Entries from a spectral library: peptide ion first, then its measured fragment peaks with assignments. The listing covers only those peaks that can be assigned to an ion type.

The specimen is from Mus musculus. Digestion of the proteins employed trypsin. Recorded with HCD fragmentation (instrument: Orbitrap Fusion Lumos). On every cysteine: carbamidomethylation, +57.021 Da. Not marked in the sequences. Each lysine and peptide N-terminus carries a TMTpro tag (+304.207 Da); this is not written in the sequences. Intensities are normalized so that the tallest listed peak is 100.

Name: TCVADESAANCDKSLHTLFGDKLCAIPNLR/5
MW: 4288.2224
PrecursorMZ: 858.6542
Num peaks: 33
102.05 17 immonium E
110.07 38 immonium H
120.08 35 immonium F
175.12 40 y1
187.07 17 int(AD)
217.08 15 int(ES)
245.08 18 int(DE)
305.22 34 cleaved tag
406.26 28 b1
482.27 23 y4-NH3
499.30 83 y4
538.30 14 a2
566.29 100 b2
637.37 15 a3
665.36 87 b3
694.92 27 y9++
736.40 62 b4
780.94 14 y11++
843.45 30 y7
851.43 65 b5
854.48 38 y12++
897.86 15 y18+++
911.02 25 y13++
911.53 36 y13++ isotope
956.53 18 y8
961.55 38 y14++
980.47 34 b6
1016.00 19 b13++
1051.24 19 y22+++
1059.50 19 b14++
1107.04 14 b15-H2O++
1116.05 14 b15++
1388.84 14 y9
Confidence in the match: 99%

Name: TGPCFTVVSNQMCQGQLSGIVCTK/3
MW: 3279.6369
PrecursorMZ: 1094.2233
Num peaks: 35
101.07 7 immonium Q
120.08 12 immonium F
186.09 9 int(QG)
202.08 9 int(SN)
243.11 13 int(NQ)
258.15 12 int(LSG)
289.10 19 int(CQ)
292.08 7 int(MC)
305.21 19 cleaved tag
314.15 10 int(QGQ)
330.14 20 int(SNQ)
346.12 14 int(CQG)
406.26 34 b1
420.14 10 int(QMC)
451.32 51 y1
463.28 26 b2
474.18 15 int(CQGQ)
552.37 53 y2
712.40 100 y3
720.37 40 b4
811.47 96 y4
839.44 8 a5
867.43 32 b5
924.55 9 y5
950.48 21 b6-H2O
968.48 56 b6
981.57 45 y6
1039.56 16 a7
1049.54 17 b7-H2O
1067.55 66 b7
1166.62 75 b8
1181.69 20 y8
1182.70 21 y8 isotope
1253.65 14 b9
1495.76 9 b11
Confidence in the match: 99%

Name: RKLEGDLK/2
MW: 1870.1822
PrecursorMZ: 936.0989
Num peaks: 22
305.21 9 cleaved tag
451.32 12 y1
461.32 7 b1
564.40 30 y2
568.38 4 b4++
654.40 22 b6++
736.45 8 y4
865.49 3 y5
865.62 4 a2
876.59 3 b2-NH3
893.62 3 b2
927.09 6 precursor-H2O++
927.59 32 precursor-NH3++
978.71 3 a3
1006.70 3 b3
1107.75 7 a4
1118.72 4 b4-NH3
1135.75 21 b4
1192.77 3 b5
1290.77 11 b6-NH3
1307.79 100 b6
1420.87 6 b7
Confidence in the match: 99%

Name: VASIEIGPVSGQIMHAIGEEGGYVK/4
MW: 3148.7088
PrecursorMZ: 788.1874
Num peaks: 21
102.06 12 immonium E
110.07 13 immonium H
136.08 32 immonium Y
155.08 10 int(GP)
305.21 10 cleaved tag
404.28 14 b1
451.32 100 y1
475.32 11 b2
544.34 10 b3-H2O
550.39 43 y2
562.35 44 b3
657.43 11 b4-H2O
675.44 23 b4
713.46 11 y3
770.47 12 y4
804.48 60 b5
917.56 22 b6
947.00 9 y15++
974.58 23 b7
1089.08 12 b19-NH3++
1142.60 11 y8
Confidence in the match: 99%

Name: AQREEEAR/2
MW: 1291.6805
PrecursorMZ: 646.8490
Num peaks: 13
112.09 11 immonium R-NH3
158.09 11 y1-NH3
175.12 100 y1
246.16 76 y2
375.20 16 y3
376.25 15 b1
559.79 14 b7++
890.50 12 a5
901.47 10 b5-NH3
918.50 23 b5
1019.55 27 a6
1047.54 62 b6
1118.57 84 b7
Confidence in the match: 98%

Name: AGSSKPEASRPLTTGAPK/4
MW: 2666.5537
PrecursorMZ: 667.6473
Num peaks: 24
274.69 22 y2++
305.21 31 cleaved tag
348.26 8 a1
376.25 24 b1
433.27 10 b2
451.32 24 y1
520.33 55 b5++
527.31 14 b10+++
548.37 100 y2
633.37 17 b7++
676.43 16 y4
683.73 11 b15+++
701.92 16 y11++
707.40 20 b16+++
712.40 9 b9++
764.78 15 y17+++
777.48 11 y5
781.94 23 b10-NH3++
814.97 40 y13++
878.53 10 y6
1025.08 15 b15++
1060.60 46 b16++
1088.67 16 y8
1628.94 10 y13
Confidence in the match: 99%